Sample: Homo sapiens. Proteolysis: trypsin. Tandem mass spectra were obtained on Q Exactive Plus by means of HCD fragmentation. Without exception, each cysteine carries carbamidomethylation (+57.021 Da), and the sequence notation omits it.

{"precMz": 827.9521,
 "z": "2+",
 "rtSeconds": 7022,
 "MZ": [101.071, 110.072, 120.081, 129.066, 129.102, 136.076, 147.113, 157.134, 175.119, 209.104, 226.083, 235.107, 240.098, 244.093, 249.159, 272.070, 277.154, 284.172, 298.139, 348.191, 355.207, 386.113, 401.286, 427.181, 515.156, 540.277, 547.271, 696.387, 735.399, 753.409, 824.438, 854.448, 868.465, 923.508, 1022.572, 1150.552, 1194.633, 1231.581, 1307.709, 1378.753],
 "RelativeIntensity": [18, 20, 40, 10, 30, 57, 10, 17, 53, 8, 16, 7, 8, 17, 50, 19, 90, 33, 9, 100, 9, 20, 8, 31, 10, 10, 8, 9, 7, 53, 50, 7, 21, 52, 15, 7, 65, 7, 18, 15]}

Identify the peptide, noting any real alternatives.
IYAIGDVVAGPMLAHK (99%)

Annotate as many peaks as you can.
147.113: y1 +K, 284.172: y2 +H, 355.207: y3 +A, 696.387: y6 +PML, 753.409: y7 +G, 824.438: y8 +A, 923.508: y9 +V, 1022.572: y10 +V, 1194.633: y12 +GD, 1307.709: y13 +I, 1378.753: y14 +A, 277.154: b2 +IY, 348.191: b3 +A, 129.102: y1-H2O, 249.159: a2, 101.071: internal AG-CO, 129.066: internal AG, 209.104: internal AH, 235.107: internal YA, 110.072: Imm-H, 136.076: Imm-Y

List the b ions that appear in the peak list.
b2 and b3.

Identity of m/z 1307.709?
Assignment for m/z 1307.709: y13, i.e. the last 13 residues (IGDVVAGPMLAHK), charge 1+.

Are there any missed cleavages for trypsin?
None present.

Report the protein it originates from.
Dihydrolipoyl dehydrogenase, mitochondrial (DLD, P09622), residues 350 to 365.